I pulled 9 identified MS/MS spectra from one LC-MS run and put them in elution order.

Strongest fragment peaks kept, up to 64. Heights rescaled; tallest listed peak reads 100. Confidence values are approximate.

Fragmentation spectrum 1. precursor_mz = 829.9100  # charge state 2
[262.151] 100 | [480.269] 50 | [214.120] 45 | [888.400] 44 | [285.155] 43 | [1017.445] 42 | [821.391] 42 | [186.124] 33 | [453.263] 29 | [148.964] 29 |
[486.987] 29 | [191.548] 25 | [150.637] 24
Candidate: NVATQKETNAAGPDSR
Est. probability: 0.90
Other possibilities: none
Intensity explained: 65%; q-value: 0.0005; Protein match: Selenocysteine insertion sequence-binding protein 2-like (SECISBP2L, Q93073); Observed mass: 1657.805 Da
Marked peaks: a2 at 186.12; b2 at 214.12; y2 at 262.15; b3 at 285.16; parent-NH3++ at 821.39; y9 at 888.40; y10 at 1017.45

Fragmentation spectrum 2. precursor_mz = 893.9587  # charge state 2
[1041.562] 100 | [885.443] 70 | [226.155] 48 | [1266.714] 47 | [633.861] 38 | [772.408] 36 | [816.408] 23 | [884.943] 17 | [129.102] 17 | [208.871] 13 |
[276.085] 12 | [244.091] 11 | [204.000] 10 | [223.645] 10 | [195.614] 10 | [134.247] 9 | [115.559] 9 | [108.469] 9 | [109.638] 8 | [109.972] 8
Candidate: QDYNPKPKPSNEITR
Est. probability: 0.90
Other possibilities: none
Intensity explained: 77%; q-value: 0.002; Protein match: Cordon-bleu protein-like 1 (COBLL1, Q53SF7); Observed mass: 1785.903 Da
Marked peaks: int. PK at 226.16; b2 at 244.09; y11++ at 633.86; y13++ at 772.41; y7 at 816.41; parent-H2O++ at 884.94; parent-NH3++ at 885.44; y9 at 1041.56; y11 at 1266.71

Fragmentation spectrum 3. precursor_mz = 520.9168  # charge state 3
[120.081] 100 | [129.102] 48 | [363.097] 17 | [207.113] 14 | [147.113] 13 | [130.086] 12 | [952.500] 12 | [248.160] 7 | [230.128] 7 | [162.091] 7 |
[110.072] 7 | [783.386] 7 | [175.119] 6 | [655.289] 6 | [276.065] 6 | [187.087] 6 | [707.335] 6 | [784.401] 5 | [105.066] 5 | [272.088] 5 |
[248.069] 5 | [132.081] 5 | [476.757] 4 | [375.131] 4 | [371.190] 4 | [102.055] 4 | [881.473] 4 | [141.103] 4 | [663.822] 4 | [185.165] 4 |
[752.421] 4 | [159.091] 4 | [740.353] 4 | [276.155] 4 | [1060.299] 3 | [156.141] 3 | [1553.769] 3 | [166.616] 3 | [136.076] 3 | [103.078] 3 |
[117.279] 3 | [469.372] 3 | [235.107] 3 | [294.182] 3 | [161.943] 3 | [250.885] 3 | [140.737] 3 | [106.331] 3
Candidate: FSC(cam)DVAEGKYKEK
Est. probability: 0.99
Other possibilities: none
Intensity explained: 68%; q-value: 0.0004; Protein match: Glycogen debranching enzyme (AGL, P35573); Observed mass: 1559.729 Da
Marked peaks: imm(E) at 102.06; imm(F) at 120.08; y1-H2O at 129.10; y1-NH3 at 130.09; imm(Y) at 136.08; y1 at 147.11; a2 at 207.11; b2 at 235.11; int. SC(cam) at 248.07; int. C(cam)D at 276.07; y2 at 276.16; int. SC(cam)D at 363.10; int. C(cam)DV at 375.13; y8++ at 476.76; y11++ at 663.82; y12++ at 707.34; y6 at 752.42; y7 at 881.47; y8 at 952.50

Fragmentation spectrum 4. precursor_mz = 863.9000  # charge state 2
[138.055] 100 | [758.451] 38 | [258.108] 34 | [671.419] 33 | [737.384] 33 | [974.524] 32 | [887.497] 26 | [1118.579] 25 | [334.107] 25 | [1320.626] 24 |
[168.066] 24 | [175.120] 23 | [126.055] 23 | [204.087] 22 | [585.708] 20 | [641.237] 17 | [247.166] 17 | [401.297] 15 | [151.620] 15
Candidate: STSMDSGSSESPASLKR
Est. probability: 0.90
Other possibilities: none
Intensity explained: 48%; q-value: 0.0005; Protein match: Intersectin-1 (ITSN1, Q15811); Observed mass: 1725.785 Da
Marked peaks: y1 at 175.12; b3-H2O at 258.11; int. SMD at 334.11; y6 at 671.42; y7 at 758.45; y8 at 887.50; y9 at 974.52; y11 at 1118.58; y13 at 1320.63

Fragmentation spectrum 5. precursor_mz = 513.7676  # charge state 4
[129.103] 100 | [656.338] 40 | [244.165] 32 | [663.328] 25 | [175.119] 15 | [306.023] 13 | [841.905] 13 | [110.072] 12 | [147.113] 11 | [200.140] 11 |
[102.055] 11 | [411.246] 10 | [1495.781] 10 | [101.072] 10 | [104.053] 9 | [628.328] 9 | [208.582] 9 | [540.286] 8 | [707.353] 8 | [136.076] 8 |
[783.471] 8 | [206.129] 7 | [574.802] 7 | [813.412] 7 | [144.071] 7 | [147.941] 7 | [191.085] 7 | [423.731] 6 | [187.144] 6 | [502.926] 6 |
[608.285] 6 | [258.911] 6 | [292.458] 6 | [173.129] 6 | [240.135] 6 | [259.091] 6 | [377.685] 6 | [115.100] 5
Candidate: GALKEEVASRDQEVEHVR
Est. probability: 0.90
Other possibilities: none
Intensity explained: 27%; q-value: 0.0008; Protein match: Cingulin (CGN, Q9P2M7); Observed mass: 2051.041 Da
Marked peaks: a2 at 101.07; imm(E) at 102.06; imm(H) at 110.07; y1 at 175.12; y3++ at 206.13; y3 at 411.25; y4 at 540.29; b6 at 628.33; y11++ at 663.33; b13++ at 707.35; y14++ at 841.91

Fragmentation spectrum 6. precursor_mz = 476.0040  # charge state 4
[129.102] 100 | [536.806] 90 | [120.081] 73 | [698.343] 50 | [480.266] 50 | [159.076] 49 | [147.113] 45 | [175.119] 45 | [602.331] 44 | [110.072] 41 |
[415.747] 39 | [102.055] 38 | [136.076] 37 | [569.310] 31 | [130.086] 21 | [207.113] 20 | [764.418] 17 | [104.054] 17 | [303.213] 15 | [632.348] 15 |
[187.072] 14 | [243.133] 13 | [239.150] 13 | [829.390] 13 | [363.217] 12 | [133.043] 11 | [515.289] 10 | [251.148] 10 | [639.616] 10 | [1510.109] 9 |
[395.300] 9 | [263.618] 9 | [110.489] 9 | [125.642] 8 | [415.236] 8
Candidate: VRPSEEMLELEKERR
Est. probability: 0.90
Other possibilities: none
Intensity explained: 43%; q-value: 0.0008; Protein match: PALM2-AKAP2 fusion protein (PALM2AKAP2, Q9Y2D5); Observed mass: 1899.987 Da
Marked peaks: imm(E) at 102.06; imm(M) at 104.05; y1 at 175.12; b2-NH3 at 239.15; y6++ at 415.75; y7++ at 480.27; y8++ at 536.81; b5 at 569.31; y9++ at 602.33; b6 at 698.34; b7 at 829.39

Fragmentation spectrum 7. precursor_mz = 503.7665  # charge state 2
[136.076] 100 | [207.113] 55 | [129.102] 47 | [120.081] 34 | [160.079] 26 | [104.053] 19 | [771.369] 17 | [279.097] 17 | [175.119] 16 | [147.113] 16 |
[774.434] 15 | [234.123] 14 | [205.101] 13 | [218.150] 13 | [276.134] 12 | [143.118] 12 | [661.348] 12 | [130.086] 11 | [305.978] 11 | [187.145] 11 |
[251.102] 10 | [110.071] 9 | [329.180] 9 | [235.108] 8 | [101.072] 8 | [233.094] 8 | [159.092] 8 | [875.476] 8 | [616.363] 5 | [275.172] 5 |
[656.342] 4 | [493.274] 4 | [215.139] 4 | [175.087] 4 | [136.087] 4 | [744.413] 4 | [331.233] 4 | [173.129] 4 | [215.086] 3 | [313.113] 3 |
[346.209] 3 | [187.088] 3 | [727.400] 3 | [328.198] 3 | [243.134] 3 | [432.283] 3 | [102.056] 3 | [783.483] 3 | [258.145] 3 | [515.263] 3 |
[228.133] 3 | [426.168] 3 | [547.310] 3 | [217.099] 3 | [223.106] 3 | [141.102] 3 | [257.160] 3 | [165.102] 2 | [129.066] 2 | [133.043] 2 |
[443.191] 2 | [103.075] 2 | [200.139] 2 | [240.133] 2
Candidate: MTLNDTLAK
Est. probability: 0.99
Other possibilities: none
Intensity explained: 32%; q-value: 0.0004; Protein match: Uveal autoantigen with coiled-coil domains and ankyrin repeats (UACA, Q9BZF9); Observed mass: 1005.518 Da
Marked peaks: imm(M) at 104.05; y1-H2O at 129.10; y1-NH3 at 130.09; y1 at 147.11; y2-H2O at 200.14; a2 at 205.10; b2-H2O at 215.09; y2 at 218.15; b2 at 233.09; int. TLN at 329.18; y3 at 331.23; y4 at 432.28; b4-NH3 at 443.19; y5 at 547.31; y6 at 661.35; b7-H2O at 771.37; y7 at 774.43; y8 at 875.48

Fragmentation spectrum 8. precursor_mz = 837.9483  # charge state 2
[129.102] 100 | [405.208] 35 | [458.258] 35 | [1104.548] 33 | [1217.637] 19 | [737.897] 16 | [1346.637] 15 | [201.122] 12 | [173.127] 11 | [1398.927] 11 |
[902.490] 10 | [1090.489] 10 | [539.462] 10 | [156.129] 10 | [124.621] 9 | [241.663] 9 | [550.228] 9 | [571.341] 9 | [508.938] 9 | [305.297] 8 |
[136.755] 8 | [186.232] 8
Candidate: SLKEISDGDVIISGNK
Est. probability: 0.90
Other possibilities: none
Intensity explained: 67%; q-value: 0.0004; Protein match: Epidermal growth factor receptor (EGFR, P00533); Observed mass: 1673.882 Da
Marked peaks: y1-H2O at 129.10; a2 at 173.13; b2 at 201.12; y4 at 405.21; b4 at 458.26; b5 at 571.34; y9 at 902.49; y11 at 1104.55; y12 at 1217.64

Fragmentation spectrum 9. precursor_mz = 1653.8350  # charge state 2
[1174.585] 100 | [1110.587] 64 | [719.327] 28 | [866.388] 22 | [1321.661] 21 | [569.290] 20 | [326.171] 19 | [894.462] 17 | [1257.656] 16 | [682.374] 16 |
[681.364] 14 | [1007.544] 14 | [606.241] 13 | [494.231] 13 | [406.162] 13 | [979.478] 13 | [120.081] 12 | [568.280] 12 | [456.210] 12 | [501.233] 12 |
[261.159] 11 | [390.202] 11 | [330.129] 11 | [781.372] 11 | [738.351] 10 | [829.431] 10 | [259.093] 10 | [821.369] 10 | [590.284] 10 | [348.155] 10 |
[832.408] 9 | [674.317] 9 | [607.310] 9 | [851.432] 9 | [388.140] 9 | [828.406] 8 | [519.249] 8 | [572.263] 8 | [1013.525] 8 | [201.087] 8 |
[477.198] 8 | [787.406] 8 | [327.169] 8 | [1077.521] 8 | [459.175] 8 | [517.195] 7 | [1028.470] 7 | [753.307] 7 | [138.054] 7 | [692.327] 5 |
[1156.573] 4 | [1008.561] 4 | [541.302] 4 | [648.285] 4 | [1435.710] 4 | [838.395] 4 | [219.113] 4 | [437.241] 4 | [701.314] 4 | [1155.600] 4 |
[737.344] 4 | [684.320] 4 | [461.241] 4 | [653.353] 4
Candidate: LFAEEEFLPLDPTQELIFPPELMIM(ox)AEK
Est. probability: 0.90
Other possibilities: none
Intensity explained: 76%; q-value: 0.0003; Protein match: Aldehyde oxidase (AOX1, Q06278); Observed mass: 3305.655 Da
Marked peaks: imm(F) at 120.08; int. AE at 201.09; int. FA at 219.11; int. EE at 259.09; b2 at 261.16; int. PLD at 326.17; int. PTQ at 327.17; int. AEE at 330.13; int. FAE at 348.16; int. EFL at 390.20; int. EEF at 406.16; int. PPEL at 437.24; int. PTQE at 456.21; int. AEEE at 459.18; b4 at 461.24; y4-NH3 at 477.20; y4 at 494.23; int. EEFL at 519.25; int. PPELM at 568.28; int. PTQEL at 569.29; b5-H2O at 572.26; b5 at 590.28; y5 at 607.31; int. PPELMI at 681.36; int. PTQELI at 682.37; b6-H2O at 701.31; b6 at 719.33; y6 at 738.35; a7 at 838.40; y7 at 851.43; b7 at 866.39; y15-NH3++ at 894.46; b8 at 979.48; y9 at 1077.52; y10-CH4SO at 1110.59; y20-H2O++ at 1155.60; y10-H2O at 1156.57; y10 at 1174.59; y11-CH4SO at 1257.66; y11 at 1321.66

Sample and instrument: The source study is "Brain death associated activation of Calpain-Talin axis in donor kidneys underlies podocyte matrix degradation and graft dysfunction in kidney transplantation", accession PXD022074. The sample was prepared from Homo sapiens. Conditions of this sample: run type: fraction series; material: kidney cortex biopsy, pooled; fraction: gel slice 06. The digestion used trypsin. Spectrometer: Q Exactive HF.